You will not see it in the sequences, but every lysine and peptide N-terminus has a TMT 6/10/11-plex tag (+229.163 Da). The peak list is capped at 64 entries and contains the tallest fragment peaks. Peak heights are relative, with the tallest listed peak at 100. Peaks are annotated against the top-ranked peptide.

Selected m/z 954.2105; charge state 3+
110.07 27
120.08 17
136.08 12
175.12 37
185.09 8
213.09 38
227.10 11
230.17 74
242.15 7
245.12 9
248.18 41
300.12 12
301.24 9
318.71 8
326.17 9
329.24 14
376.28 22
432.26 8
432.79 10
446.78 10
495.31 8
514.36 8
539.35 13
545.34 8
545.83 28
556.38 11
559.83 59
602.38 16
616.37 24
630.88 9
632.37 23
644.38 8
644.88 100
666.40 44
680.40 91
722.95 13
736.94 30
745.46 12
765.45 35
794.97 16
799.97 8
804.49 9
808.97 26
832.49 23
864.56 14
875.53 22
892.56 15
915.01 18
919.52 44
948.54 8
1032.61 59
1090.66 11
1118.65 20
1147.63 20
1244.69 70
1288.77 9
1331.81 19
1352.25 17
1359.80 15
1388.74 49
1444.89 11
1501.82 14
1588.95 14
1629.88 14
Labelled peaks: 175.12 y1+, 432.26 y4+, 545.34 y5+, 632.37 y6+, 745.46 y7+, 832.49 y8+, 919.52 y9+, 1032.61 y10+, 1147.63 y11+, 1244.69 y12+, 1388.74 y14+, 1501.82 y15+, 1629.88 y17+, 329.24 b1+, 556.38 b3+, 892.56 b7+, 446.78 b7++, 495.31 b8++, 1118.65 b9+, 559.83 b9++, 616.37 b10++, 1288.77 b11+, 644.88 b11++, 1359.80 b12+, 680.40 b12++, 736.94 b13++, 765.45 b14++, 808.97 b15++, 915.01 b17++, 245.12 y2-NH3+, 539.35 b3-NH3+, 318.71 b4-NH3++, 804.49 b6-NH3+, 875.53 b7-NH3+, 799.97 b15-H2O++, 301.24 a1+, 864.56 a7+, 1090.66 a9+, 948.54 precursor-NH3+++, 185.09 int(SP), 213.09 int(PD), 227.10 int(PE), 242.15 int(LGA), 300.12 int(SPD), 326.17 int(PDL), 230.17 whole tag
Peptide: VARPPAAPELGALGSPDLSSLSLAVSR
Match confidence: almost certain
PTMs: only the fixed ones | Formula: C123[13C]4H215N34[15N]O39 | Calculated monoisotopic mass: 2859.6021 Da | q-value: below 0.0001 | Protein's organism: Homo sapiens | Residues the ladder does not order: A2-R3, P4-A7, A24-S26

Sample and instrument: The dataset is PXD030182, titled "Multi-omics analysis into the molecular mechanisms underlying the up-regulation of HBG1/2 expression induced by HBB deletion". Origin (species): Homo sapiens. Sample conditions: strain: HUDEP2; material: cells; mixed conditions: wild type and HBB knockout. Digestion was done with trypsin. Acquisition: HCD on LTQ Orbitrap.